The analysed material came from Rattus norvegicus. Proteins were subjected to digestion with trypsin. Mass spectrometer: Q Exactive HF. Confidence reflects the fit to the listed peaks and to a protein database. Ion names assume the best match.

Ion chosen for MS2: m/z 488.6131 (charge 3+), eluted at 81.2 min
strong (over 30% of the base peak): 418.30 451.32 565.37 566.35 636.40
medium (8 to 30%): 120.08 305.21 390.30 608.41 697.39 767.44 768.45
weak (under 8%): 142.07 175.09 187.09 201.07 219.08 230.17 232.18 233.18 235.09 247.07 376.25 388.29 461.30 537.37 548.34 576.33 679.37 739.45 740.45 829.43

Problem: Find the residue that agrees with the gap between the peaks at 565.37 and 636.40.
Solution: The gap amounts to 71.03; the matching residue is alanine (A) at residue mass 71.04.

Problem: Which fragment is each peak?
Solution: y1 +K[+304.2071] 451.32; y2 +D 566.35; y3 +M 697.39; b1 +[+304.2071]-I 418.30; b2 +F 565.37; b3 +A 636.40; b4 +M 767.44; y2-H2O 548.34; y3-H2O 679.37; a1 390.30; a2 537.37; a3 608.41; a4 739.45; internal MD-CO 219.08; internal MD 247.07; immonium F 120.08; tag ion 305.21

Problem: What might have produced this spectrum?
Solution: [+304.2071]-IFAMMDK[+304.2071] (prob. 0.99)

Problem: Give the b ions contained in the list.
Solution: b1, b2, b3 and b4.

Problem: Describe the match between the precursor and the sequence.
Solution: The error is +0.1 ppm relative to the theoretical m/z of 488.6131.

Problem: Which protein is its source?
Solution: Neuronal calcium sensor 1 (Ncs1, P62168), residues 152 to 158.

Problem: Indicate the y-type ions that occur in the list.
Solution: y1, y2 and y3.